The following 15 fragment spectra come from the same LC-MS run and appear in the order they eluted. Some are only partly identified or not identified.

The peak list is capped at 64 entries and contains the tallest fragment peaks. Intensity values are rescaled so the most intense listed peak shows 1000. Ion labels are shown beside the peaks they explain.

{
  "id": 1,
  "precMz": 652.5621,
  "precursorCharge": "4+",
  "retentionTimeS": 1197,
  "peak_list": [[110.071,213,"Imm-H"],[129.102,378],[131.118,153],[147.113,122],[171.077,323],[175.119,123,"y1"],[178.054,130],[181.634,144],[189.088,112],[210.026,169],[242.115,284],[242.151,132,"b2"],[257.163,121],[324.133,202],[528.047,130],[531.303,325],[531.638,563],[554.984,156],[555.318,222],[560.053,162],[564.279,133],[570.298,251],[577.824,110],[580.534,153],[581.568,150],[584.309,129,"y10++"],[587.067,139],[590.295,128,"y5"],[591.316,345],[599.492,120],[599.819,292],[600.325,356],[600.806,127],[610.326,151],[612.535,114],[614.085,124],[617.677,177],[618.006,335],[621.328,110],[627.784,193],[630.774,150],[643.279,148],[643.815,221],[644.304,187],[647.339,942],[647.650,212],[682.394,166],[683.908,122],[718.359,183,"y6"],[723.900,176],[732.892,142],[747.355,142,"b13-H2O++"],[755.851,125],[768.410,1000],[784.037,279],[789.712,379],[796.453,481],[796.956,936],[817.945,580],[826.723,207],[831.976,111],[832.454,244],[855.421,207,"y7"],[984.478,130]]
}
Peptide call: LQQDRQN(+0.98)GEQNQALQHQQETGR
Match probability: 40%
Other candidates: LQQDRQNGEQN(+0.98)QALQHQQETGR 10%
Neutral mass: 2606.219 Da

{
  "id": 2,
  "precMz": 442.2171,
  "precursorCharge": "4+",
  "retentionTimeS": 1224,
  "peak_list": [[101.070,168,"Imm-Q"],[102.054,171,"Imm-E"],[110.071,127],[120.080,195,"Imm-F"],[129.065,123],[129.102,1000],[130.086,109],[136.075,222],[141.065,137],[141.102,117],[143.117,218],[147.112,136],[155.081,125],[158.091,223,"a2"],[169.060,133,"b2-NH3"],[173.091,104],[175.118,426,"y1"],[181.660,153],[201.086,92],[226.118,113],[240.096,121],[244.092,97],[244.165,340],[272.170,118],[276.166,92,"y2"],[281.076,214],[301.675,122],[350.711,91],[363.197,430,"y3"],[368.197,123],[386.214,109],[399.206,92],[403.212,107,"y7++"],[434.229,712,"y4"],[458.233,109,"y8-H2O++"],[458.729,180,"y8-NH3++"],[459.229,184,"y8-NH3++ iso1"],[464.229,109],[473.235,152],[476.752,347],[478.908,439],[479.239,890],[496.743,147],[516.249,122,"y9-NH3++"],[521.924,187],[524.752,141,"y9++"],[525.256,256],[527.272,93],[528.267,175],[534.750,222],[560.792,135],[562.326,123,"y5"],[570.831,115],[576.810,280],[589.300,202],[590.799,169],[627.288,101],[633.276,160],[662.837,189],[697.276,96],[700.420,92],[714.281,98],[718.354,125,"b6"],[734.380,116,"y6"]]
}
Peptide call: NAEQFKDQAD(+57.02)KASTR
Match probability: 70%
Other candidates: none found
Neutral mass: 1764.839 Da

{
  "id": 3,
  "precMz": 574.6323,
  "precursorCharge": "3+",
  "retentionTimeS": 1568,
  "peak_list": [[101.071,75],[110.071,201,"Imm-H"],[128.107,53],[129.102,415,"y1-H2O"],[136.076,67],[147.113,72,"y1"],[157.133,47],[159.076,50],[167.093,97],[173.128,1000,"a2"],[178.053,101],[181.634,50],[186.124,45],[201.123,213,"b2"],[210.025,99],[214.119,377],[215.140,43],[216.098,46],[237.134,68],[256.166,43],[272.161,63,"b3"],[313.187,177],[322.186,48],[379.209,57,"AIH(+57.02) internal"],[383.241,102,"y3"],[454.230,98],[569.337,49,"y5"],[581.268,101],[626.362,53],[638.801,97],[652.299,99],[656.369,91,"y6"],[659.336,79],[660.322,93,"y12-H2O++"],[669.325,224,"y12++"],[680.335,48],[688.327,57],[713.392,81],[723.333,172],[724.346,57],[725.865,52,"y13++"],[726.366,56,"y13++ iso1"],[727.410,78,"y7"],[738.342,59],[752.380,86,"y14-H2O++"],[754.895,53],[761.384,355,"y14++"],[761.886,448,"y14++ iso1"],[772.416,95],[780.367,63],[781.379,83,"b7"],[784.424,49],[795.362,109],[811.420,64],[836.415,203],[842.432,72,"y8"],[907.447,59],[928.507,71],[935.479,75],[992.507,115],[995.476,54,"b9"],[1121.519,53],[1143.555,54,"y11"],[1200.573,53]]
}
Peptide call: TVAIH(+57.02)SDVDASSVHVK
Match probability: 50%
Other candidates: TVAIHSD(+57.02)VDASSVHVK 25%
Neutral mass: 1720.875 Da

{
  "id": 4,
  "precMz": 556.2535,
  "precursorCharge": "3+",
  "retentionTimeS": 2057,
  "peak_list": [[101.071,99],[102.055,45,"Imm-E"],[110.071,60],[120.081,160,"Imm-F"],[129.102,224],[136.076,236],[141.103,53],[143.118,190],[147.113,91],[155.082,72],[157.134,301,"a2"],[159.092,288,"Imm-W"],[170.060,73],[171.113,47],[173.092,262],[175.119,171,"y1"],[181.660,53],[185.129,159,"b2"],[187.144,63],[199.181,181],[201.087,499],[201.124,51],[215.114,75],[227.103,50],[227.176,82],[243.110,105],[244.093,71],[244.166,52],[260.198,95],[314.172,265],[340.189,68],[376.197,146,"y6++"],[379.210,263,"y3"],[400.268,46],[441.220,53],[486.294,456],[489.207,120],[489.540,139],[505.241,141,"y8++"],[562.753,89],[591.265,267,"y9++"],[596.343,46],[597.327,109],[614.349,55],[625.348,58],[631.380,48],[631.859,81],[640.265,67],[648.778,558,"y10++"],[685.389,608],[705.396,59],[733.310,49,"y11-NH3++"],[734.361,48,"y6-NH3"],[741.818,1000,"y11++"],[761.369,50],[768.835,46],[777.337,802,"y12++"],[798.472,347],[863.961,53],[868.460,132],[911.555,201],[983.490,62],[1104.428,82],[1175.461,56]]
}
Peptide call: IAWDD(+57.02)EETRDGFR
Match probability: 50%
Other candidates: IAWD(+57.02)DEETRDGFR 20%
Neutral mass: 1665.739 Da

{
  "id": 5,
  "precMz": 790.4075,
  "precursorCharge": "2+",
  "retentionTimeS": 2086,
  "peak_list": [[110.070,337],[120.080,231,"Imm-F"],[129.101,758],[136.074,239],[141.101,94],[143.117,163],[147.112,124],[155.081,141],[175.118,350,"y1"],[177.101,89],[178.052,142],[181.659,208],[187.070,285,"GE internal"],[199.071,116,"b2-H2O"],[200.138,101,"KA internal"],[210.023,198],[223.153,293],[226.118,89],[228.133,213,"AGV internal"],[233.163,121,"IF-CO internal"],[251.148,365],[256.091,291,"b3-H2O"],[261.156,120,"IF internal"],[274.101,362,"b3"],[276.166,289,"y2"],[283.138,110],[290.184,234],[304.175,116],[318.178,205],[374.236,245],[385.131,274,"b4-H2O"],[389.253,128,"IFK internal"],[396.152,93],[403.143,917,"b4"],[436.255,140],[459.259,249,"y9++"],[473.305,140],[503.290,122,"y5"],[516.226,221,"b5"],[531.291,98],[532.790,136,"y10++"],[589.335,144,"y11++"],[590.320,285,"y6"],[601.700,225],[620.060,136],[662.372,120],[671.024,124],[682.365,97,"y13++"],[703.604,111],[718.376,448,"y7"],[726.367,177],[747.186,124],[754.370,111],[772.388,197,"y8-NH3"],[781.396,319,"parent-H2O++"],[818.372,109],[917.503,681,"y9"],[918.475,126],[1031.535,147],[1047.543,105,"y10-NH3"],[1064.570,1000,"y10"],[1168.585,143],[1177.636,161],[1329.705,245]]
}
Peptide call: (+27.99)-STGEIFKAQSAGVTR
Match probability: 85%
Other candidates: none found
Theoretical neutral mass: 1578.8002 Da | Mass error: +0.2 ppm | Intensity explained: 54% | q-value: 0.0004 | Neutral mass: 1578.800 Da | Residues the ladder does not order: S1-T2, K7-A8, A11-V13

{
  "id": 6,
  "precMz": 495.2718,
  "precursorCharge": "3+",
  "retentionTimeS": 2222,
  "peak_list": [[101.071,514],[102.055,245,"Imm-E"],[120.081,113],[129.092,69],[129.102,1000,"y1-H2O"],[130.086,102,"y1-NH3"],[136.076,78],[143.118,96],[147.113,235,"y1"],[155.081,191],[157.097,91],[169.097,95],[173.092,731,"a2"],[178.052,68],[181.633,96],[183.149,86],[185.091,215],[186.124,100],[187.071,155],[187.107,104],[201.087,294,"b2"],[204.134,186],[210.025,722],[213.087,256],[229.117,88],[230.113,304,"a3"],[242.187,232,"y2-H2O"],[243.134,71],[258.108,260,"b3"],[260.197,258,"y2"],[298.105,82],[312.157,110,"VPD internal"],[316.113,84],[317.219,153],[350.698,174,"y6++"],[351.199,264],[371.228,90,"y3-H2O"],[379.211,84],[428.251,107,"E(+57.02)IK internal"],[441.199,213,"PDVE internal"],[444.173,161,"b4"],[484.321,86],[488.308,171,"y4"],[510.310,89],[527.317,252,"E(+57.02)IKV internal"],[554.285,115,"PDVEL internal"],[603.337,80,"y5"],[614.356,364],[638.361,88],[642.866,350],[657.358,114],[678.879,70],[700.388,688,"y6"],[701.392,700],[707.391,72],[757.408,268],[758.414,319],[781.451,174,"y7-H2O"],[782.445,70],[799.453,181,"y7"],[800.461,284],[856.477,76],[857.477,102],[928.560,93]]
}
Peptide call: AEGE(+57.02)IKVPDVELK
Match probability: 35%
Other candidates: (+57.02)-AEGEIKVPDVELK 30%; AE(+57.02)GEIKVPDVELK 5%
Neutral mass: 1482.794 Da

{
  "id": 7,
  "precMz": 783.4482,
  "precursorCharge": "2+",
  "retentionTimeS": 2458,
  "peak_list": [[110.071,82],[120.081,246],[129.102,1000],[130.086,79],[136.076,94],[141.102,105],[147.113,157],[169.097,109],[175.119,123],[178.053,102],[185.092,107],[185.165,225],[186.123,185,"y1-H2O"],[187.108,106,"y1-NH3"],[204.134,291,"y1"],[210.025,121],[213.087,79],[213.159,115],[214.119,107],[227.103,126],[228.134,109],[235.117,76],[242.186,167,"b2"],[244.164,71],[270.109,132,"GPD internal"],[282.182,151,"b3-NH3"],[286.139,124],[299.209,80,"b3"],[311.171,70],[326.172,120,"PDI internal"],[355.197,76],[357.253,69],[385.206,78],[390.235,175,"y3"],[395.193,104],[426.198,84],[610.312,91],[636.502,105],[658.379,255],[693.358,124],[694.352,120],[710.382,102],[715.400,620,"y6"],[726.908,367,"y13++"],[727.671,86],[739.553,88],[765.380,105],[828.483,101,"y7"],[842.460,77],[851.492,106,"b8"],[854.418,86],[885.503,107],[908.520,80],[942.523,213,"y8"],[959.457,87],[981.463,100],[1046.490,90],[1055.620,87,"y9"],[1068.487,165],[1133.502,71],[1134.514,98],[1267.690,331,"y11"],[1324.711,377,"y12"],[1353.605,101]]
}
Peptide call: LKGPDINLPEVSVK(+57.02)
Match probability: 25%
Other candidates: LKGPDINLPE(+57.02)VSVK 15%
Neutral mass: 1564.882 Da

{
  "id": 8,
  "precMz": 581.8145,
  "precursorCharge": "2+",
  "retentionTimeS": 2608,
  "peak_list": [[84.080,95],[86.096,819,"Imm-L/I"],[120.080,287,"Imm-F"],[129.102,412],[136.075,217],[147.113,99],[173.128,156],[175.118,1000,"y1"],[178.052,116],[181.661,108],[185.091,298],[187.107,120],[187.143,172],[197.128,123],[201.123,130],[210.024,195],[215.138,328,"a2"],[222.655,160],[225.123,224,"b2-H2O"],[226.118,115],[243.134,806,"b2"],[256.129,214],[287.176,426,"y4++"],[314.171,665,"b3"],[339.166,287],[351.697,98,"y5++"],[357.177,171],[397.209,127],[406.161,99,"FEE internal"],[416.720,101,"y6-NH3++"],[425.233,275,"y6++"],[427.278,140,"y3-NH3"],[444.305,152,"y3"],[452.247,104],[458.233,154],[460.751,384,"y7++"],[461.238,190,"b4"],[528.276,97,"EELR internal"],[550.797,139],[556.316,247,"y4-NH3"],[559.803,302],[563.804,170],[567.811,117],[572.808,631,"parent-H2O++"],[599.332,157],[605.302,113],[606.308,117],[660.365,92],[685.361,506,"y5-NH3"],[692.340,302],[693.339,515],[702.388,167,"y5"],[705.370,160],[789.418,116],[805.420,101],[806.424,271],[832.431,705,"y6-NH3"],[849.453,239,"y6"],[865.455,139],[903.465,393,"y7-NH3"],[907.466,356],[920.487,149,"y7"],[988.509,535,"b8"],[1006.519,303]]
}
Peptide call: (+27.99)-TLAFEELRR
Match probability: 85%
Other candidates: none found
Theoretical neutral mass: 1161.6142 Da | Mass error: +0.2 ppm | Intensity explained: 58% | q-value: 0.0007 | Neutral mass: 1161.614 Da | Residues the ladder does not order: T1-L2, L7-R8

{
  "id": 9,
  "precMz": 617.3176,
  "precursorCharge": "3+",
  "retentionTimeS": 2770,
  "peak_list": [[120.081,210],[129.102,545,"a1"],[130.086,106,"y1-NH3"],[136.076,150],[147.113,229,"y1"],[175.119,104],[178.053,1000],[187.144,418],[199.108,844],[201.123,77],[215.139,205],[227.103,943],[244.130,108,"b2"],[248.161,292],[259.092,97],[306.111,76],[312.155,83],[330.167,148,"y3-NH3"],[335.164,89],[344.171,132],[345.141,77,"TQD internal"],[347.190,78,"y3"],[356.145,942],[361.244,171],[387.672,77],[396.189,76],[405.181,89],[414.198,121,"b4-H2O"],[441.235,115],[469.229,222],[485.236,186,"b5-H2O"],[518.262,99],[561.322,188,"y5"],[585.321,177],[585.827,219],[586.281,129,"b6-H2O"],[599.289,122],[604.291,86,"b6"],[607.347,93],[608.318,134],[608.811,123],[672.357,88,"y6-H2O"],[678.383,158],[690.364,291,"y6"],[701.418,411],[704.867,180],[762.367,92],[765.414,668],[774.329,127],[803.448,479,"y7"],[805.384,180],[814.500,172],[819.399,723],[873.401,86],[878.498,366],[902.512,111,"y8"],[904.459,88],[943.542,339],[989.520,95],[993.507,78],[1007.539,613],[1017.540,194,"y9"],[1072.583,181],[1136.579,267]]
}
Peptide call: (+57.02)-VSSTATTQDVIETLAEK
Match probability: 70%
Other candidates: none found
Neutral mass: 1848.931 Da

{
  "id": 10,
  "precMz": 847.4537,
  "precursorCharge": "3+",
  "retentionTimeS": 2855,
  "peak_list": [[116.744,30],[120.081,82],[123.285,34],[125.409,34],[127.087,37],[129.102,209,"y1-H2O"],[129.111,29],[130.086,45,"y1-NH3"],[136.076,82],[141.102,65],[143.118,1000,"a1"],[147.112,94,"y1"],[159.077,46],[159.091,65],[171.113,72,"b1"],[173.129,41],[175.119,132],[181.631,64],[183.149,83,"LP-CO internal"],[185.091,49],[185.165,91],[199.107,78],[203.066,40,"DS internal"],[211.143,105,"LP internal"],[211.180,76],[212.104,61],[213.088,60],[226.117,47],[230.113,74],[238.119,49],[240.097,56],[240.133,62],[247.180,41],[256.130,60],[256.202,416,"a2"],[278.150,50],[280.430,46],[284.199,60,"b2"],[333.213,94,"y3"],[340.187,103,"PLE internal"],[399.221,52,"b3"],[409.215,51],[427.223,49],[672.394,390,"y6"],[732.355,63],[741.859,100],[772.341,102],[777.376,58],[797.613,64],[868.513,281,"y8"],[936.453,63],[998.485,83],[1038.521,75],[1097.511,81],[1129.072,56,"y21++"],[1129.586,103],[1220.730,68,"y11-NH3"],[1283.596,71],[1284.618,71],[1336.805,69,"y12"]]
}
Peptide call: (+57.02)-ILDDSDSNTSVVQKLPVPLESVK
Match probability: 40%
Other candidates: none found
Neutral mass: 2539.339 Da

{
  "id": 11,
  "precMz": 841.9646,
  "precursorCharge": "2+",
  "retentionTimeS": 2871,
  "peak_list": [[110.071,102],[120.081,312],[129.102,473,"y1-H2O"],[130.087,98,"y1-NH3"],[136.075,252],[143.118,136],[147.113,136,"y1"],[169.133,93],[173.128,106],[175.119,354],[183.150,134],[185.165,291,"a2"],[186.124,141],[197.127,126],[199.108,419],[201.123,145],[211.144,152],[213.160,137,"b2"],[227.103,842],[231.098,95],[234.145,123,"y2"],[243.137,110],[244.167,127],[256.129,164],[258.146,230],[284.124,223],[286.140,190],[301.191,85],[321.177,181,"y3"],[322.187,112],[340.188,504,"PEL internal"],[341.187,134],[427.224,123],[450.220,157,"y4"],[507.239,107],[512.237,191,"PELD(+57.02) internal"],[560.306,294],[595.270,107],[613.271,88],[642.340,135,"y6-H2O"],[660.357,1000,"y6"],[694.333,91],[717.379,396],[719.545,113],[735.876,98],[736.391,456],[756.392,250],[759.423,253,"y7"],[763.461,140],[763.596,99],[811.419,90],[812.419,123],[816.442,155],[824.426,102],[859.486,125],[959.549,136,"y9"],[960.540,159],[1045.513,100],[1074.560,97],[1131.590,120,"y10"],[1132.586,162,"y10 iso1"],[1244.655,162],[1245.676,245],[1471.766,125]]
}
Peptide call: LVPELD(+57.02)TVVPLESSK
Match probability: 70%
Other candidates: none found
Neutral mass: 1681.915 Da

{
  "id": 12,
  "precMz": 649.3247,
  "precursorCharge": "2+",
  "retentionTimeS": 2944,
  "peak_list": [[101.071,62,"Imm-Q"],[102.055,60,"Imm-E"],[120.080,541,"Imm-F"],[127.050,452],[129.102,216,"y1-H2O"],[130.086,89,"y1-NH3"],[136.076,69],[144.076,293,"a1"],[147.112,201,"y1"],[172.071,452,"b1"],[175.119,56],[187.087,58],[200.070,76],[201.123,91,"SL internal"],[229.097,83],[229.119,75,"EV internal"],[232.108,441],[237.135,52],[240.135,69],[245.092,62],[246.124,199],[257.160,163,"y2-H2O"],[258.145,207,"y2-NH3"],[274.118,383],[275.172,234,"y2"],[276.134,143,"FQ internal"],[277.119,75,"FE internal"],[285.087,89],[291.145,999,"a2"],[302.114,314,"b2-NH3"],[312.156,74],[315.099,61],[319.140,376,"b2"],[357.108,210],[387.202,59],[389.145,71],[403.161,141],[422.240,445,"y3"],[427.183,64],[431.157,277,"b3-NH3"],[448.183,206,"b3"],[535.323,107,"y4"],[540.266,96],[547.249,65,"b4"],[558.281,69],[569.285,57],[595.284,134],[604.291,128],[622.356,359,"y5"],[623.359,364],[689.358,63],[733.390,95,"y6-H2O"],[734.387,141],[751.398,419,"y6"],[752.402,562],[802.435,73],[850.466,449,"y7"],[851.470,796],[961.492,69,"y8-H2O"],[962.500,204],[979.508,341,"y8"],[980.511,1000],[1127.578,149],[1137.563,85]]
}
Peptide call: (+57.02)-NFEVESLFQK
Match probability: 80%
Other candidates: none found
Neutral mass: 1296.635 Da

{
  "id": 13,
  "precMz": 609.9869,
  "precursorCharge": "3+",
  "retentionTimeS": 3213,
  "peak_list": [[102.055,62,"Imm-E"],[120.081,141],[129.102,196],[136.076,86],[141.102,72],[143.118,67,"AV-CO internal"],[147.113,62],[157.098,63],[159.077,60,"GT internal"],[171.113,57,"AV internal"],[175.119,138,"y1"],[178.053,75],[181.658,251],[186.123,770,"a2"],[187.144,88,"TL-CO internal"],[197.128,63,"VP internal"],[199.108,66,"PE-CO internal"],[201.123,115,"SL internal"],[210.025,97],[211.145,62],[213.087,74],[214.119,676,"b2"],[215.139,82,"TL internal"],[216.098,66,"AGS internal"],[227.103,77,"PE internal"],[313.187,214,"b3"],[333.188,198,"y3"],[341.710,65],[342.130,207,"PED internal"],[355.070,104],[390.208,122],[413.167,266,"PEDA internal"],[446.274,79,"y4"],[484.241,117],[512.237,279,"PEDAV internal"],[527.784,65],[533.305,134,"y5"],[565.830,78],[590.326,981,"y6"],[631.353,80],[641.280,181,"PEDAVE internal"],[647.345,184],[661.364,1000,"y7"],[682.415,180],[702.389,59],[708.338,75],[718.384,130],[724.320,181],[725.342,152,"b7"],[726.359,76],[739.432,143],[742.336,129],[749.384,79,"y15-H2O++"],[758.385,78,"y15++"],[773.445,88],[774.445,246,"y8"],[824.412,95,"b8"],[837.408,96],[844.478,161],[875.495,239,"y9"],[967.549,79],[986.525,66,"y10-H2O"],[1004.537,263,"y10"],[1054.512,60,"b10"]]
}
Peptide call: (+57.02)-GVVPEDAVETLAGSLGTR
Match probability: 70%
Other candidates: none found
Neutral mass: 1826.939 Da

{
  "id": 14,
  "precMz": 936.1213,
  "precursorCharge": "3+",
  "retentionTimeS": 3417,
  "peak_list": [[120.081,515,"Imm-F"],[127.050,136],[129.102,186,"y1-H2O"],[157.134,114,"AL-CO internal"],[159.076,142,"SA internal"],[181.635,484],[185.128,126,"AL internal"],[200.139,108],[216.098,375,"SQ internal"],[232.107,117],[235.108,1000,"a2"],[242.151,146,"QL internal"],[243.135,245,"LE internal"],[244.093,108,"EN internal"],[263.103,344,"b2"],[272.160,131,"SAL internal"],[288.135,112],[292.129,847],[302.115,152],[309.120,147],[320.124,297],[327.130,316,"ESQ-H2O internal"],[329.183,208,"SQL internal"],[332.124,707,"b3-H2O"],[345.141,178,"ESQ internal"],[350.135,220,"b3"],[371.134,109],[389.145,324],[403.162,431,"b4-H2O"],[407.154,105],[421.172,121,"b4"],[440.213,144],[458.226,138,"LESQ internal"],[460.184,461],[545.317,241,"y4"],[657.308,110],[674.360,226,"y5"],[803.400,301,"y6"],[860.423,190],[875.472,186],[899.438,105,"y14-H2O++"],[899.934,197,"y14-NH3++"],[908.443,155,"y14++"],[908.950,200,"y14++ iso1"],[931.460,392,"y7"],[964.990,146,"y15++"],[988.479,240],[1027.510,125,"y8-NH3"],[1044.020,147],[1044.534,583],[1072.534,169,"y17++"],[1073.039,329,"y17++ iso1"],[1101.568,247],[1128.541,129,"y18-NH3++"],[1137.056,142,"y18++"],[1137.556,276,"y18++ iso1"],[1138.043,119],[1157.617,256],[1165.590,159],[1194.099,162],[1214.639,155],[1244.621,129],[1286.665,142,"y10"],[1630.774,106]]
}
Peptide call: DFSALESQLQD(+57.02)TQELLQEENRQK
Match probability: 65%
Other candidates: DFSALESQLQDTQE(+57.02)LLQEENRQK 5%
Neutral mass: 2805.342 Da

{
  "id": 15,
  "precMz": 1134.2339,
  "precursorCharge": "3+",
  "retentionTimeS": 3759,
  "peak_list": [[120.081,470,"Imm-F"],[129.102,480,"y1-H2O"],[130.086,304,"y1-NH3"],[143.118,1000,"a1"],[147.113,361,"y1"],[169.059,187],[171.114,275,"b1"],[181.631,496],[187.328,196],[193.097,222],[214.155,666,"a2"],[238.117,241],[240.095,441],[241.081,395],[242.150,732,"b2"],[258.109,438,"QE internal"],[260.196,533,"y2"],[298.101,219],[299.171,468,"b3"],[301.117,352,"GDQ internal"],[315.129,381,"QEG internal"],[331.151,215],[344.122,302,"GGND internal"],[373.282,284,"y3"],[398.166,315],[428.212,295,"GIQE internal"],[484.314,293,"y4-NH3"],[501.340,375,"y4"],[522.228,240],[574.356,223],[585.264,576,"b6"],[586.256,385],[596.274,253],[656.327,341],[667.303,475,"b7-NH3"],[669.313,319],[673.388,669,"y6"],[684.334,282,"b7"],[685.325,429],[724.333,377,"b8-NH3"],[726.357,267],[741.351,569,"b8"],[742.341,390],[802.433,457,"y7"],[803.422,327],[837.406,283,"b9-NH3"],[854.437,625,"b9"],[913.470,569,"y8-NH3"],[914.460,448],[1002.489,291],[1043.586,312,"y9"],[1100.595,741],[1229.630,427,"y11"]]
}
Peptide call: (+57.02)-LAGGNDVGIFVAGIQEGTSAEQEGLQEGDQILK
Match probability: 85%
Other candidates: none found
Theoretical neutral mass: 3399.6794 Da | Mass error: +0.1 ppm | Intensity explained: 64% | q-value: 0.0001 | Neutral mass: 3399.680 Da | Residues the ladder does not order: G4-D6, F10-Q22, E23-G24, L25-Q26, G28-D29

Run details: The analysed material came from Mus musculus. Experimental condition: material: keratinocytes; genotype: Cre-inducible TurboID-MAP3K1 transgenic. Cleavage enzyme: trypsin. Precursors were fragmented using HCD; instrument: Orbitrap Eclipse.